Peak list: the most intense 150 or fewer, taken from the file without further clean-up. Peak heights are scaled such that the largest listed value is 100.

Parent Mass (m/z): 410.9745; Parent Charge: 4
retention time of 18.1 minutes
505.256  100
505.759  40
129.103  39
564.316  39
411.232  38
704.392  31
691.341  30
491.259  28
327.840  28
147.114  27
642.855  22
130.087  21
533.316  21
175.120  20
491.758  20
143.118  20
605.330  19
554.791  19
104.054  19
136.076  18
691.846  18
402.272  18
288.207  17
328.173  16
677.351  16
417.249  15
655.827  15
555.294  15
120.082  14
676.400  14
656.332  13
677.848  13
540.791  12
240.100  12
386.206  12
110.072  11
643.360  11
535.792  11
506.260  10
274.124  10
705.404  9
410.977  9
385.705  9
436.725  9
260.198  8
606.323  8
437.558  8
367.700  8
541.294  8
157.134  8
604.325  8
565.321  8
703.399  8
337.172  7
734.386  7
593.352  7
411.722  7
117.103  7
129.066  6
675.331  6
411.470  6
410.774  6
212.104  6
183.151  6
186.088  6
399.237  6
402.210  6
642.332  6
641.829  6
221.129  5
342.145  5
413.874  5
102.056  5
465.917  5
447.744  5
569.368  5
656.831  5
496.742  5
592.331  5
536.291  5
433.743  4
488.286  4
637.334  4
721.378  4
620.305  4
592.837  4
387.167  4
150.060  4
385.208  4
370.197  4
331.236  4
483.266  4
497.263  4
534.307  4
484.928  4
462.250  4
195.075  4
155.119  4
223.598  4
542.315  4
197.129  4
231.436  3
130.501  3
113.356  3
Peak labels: {"147.114": "y1 +K", "260.198": "y2 +L", "331.236": "y3 +A", "402.272": "y4 +A", "533.316": "y5 +M", "436.725": "b7²⁺", "505.256": "b8²⁺ +H", "337.172": "b8³⁺", "554.791": "b9²⁺ +V", "370.197": "b9³⁺", "620.305": "b10²⁺ +M", "413.874": "b10³⁺", "655.827": "b11²⁺ +A", "437.558": "b11³⁺", "691.341": "b12²⁺ +A", "129.103": "y1-H2O", "130.087": "y1-NH3", "496.742": "b8-NH3²⁺", "410.977": "prec⁴⁺", "274.124": "MAA internal", "102.056": "E immonium", "104.054": "M immonium", "110.072": "H immonium", "120.082": "F immonium", "505.759": "b8²⁺+i", "506.260": "b8²⁺+2i", "555.294": "b9²⁺+i", "656.332": "b11²⁺+i", "656.831": "b11²⁺+2i", "691.846": "b12²⁺+i"}
First choice: DREAFRPHVMAALK (confidence 0.99)
PTMs: none
Calculated monoisotopic mass: 1639.8617 Da
Error: +4.4 ppm
Explained intensity: 42%
Bond coverage: 7 of 13

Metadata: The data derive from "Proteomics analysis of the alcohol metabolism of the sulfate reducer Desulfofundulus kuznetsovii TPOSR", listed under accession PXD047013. The sample comes from Desulfofundulus sp. TPOSR. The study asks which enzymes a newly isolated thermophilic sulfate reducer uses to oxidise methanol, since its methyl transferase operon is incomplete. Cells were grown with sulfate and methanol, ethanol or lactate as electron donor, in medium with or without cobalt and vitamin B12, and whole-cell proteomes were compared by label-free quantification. Sample details: strain: TPOSR (DSM 110707); genome: GCF_011393055.1; material: cells; treatment: lactate (20 mM) as electron donor; time: mid-exponential phase. The proteins had been digested by trypsin. The mass spectrometer used was Orbitrap Exploris 480, with HCD as the fragmentation method.